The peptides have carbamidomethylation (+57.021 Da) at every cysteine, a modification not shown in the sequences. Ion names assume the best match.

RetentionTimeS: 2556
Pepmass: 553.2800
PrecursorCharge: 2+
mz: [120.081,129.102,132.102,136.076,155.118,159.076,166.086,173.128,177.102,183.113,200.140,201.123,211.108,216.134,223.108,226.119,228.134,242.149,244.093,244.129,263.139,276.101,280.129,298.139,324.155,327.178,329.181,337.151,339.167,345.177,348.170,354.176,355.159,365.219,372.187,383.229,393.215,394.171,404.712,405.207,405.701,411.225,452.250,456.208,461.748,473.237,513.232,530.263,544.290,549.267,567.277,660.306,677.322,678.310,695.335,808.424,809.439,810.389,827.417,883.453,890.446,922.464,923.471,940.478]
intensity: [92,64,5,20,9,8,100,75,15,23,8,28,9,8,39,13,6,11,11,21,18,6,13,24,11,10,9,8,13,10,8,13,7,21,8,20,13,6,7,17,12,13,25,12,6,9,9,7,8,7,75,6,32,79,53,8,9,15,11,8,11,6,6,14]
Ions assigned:
ion	m/z
y1	166.086
imm(F)	120.081
y6-NH3	678.310
internal SL-CO	173.128
y5	567.277
y6	695.335
y2	223.108
y6-H2O	677.322
internal SL	201.123
y4	452.250
b3	298.139
a2	183.113
internal DK	244.129
a4	383.229
b9	940.478
b4-H2O	393.215
y6-H2O++	339.167
b3-H2O	280.129
b4	411.225
y3	324.155
internal QD	244.093
internal LQ	242.149
internal DKT	345.177
b2	211.108
internal SLQ	329.181
internal QDKT	473.237
internal QDK	372.187
b8	883.453
internal TG	159.076
internal DK-CO	216.134
y7	808.424
y6++	348.170
y5-H2O	549.267
y7++	404.712
b9-H2O isotope	923.471
b9-H2O	922.464
Best match: (pyro)-QVSLQDKTGF
Chance of being right: 99%
Modifications: cyclisation to pyroglutamate on the N-terminus; Calculated mass: 1104.5451 Da; Explained intensity: 72%; Bonds covered: 8 of 9; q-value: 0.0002; Precursor neutral mass: 1104.545 Da; Order taken from the database: Q1-V2

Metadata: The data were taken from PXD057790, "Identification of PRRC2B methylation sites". This one is from Homo sapiens. Conditions of this sample: strain: HEK 293T; extract: chymotrypsin digest. The peptides come from proteins digested with chymotrypsin. For these measurements the instrument was Q Exactive and fragmentation was done by HCD.